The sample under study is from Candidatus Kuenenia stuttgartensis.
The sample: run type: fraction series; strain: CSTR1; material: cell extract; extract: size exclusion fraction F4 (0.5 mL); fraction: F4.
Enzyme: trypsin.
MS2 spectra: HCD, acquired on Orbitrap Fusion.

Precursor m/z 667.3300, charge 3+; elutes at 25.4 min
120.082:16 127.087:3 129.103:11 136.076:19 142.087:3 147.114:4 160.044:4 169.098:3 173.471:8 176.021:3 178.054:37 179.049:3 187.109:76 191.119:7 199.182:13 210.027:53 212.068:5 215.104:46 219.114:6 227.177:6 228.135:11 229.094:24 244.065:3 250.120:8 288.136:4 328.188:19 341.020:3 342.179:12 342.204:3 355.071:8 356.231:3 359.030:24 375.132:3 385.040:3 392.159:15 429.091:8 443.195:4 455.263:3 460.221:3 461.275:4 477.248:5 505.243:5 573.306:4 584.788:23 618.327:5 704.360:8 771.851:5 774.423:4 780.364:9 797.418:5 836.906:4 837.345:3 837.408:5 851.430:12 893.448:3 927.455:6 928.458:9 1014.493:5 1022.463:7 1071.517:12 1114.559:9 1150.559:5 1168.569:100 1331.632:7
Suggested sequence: DVLLNNYPGYFNEEGKK
Chance of being right: 0.99
Modified residues: none; Precursor error: -0.3 ppm; Bond coverage: 11 of 16; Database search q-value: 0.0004; From protein: Malto-oligosyltrehalose synthase (treY, Q1Q1C4); Residues: 568-584; Species: Kuenenia stuttgartiensis
Annotation: 120.082 = immonium F; 129.103 = y1-H2O; 136.076 = immonium Y; 147.114 = y1; 187.109 = a2; 199.182 = int. LL-CO; 215.104 = b2; 227.177 = int. LL; 228.135 = int. LN; 229.094 = int. NN; 328.188 = b3; 342.179 = int. LNN; 392.159 = int. NNY; 455.263 = int. LLNN; 461.275 = y4; 505.243 = int. LNNY; 584.788 = y10^2; 704.360 = y6; 771.851 = y13-NH3^2; 780.364 = y13^2; 836.906 = y14^2; 837.408 = y14^2 iso1; 851.430 = y7; 893.448 = y15^2; 1014.493 = y8; 1071.517 = y9; 1150.559 = y10-H2O; 1168.569 = y10; 1331.632 = y11